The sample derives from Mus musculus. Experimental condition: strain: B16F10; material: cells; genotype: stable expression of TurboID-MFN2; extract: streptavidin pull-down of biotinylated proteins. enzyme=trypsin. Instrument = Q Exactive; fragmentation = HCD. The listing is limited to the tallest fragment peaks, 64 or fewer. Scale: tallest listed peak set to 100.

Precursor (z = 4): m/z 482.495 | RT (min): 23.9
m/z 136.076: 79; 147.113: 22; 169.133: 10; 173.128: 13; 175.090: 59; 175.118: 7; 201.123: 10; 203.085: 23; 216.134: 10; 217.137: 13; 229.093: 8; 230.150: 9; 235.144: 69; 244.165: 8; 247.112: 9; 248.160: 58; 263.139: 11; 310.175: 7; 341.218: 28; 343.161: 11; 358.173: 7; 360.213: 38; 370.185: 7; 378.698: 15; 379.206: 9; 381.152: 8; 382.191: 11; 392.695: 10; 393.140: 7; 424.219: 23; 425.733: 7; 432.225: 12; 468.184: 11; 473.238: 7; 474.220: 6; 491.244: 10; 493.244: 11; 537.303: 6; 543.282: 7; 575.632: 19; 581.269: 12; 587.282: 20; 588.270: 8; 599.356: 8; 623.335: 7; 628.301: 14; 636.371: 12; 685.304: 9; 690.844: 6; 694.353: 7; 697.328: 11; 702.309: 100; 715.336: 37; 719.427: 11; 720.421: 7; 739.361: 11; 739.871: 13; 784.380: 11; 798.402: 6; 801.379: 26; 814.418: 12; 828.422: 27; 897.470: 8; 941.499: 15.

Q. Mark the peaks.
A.
ion	m/z
y1	147.113
y2	248.160
y4	491.244
y5	628.301
y6	715.336
y6++	358.173
y7	828.422
y8	941.499
y14++	814.418
y14+++	543.282
y15+++	575.632
b2	203.085
y2-H2O	230.150
y4-H2O	473.238
y4-NH3	474.220
y6-H2O	697.328
a2	175.090
QDV internal	343.161
HQD internal	381.152
SHQD internal	468.184

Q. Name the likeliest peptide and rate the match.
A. MAPSKEQDVLLSHQDTK
Confidence: 99%
Lower-ranked matches: n/a